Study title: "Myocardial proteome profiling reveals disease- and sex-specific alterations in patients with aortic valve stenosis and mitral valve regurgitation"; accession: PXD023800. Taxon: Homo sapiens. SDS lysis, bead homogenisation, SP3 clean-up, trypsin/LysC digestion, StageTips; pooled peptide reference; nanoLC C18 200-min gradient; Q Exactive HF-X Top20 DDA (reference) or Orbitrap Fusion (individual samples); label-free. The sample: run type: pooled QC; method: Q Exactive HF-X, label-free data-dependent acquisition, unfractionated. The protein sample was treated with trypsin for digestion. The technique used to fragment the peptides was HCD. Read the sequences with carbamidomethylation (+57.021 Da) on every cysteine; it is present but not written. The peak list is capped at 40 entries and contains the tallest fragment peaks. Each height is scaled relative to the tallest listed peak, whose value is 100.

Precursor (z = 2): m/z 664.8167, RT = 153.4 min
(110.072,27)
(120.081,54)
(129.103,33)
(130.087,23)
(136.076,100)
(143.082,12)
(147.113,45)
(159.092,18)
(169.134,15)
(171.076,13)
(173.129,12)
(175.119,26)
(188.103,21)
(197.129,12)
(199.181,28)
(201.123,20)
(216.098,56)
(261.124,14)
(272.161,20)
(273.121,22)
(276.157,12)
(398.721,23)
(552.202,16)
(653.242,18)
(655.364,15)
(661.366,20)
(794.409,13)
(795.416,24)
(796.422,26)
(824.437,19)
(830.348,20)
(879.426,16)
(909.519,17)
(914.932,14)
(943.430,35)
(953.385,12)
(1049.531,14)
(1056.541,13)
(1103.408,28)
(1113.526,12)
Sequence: NTGIIEM[+15.9949]FMEK, probability 75% or NTGIIEMFM[+15.9949]EK, probability 20%
Species: Homo sapiens; Measured neutral mass: 1327.619 Da
Marked peaks (best match):
(110.072,27) "none"
(120.081,54) "F immonium"
(129.103,33) "y1-18"
(130.087,23) "y1-17"
(136.076,100) "none"
(143.082,12) "none"
(147.113,45) "y1"
(159.092,18) "none"
(169.134,15) "none"
(171.076,13) "none"
(173.129,12) "none"
(175.119,26) "none"
(188.103,21) "a2"
(197.129,12) "none"
(199.181,28) "none"
(201.123,20) "none"
(216.098,56) "b2"
(261.124,14) "none"
(272.161,20) "internal-TGI"
(273.121,22) "b3"
(276.157,12) "y2"
(398.721,23) "none"
(552.202,16) "none"
(653.242,18) "none"
(655.364,15) "none"
(661.366,20) "none"
(794.409,13) "none"
(795.416,24) "none"
(796.422,26) "none"
(824.437,19) "none"
(830.348,20) "y6"
(879.426,16) "y7-64"
(909.519,17) "none"
(914.932,14) "none"
(943.430,35) "y7"
(953.385,12) "none"
(1049.531,14) "y9-64"
(1056.541,13) "none"
(1103.408,28) "none"
(1113.526,12) "y9"